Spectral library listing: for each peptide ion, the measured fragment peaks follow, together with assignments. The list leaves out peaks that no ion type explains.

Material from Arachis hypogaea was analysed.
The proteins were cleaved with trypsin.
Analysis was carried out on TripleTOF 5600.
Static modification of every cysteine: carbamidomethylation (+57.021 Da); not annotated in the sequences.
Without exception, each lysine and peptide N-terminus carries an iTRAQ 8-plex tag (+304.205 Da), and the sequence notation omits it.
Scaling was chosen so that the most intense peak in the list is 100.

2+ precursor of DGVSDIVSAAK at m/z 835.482
778.390; I=100 <b5+>
420.236; I=89 <b1+>
891.469; I=73 <b6+>
576.328; I=69 <b3+>
451.327; I=64 <y1+>
990.550; I=46 <b7+>
548.343; I=44 <a3+>
477.262; I=44 <b2+>
892.584; I=44 <y6+>
Chance of being right: 99%

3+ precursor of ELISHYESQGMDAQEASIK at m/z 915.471
434.262; I=100 <b1+>
547.333; I=100 <b2+>
1176.606; I=92 <b7+>
451.322; I=90 <y1+>
1694.793; I=89 <b12+>
110.071; I=84 <imm(H)>
722.463; I=79 <y4+>
651.436; I=65 <y3+>
747.456; I=65 <b4+>
884.516; I=50 <b5+>
660.415; I=48 <b3+>
1263.644; I=45 <b8+>
729.455; I=44 <b4-H2O+>
564.401; I=37 <y2+>
1893.906; I=34 <b14+>
724.879; I=31 <b10++>
136.075; I=29 <imm(Y)>
1245.638; I=28 <b8-H2O+>
Chance of being right: 99%